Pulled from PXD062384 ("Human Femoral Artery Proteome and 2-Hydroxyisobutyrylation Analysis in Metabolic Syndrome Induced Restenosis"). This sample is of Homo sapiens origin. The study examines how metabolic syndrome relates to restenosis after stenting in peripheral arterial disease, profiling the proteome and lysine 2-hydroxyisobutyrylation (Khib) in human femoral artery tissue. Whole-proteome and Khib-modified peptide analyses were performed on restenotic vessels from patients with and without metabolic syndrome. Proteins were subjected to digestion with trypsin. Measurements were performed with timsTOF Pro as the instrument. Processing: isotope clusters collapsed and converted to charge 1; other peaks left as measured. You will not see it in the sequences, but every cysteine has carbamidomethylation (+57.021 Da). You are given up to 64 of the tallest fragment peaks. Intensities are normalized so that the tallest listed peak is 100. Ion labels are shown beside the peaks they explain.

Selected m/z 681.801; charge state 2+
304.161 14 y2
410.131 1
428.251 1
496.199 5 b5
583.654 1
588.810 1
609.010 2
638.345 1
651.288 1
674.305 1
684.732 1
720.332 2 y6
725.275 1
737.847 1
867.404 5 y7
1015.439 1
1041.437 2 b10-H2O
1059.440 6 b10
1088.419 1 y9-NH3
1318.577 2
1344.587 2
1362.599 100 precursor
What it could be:
1. GTVTDFPGFDER plus a sodium ion in place of a proton (+21.982 Da), site not determined | uncertain, 40%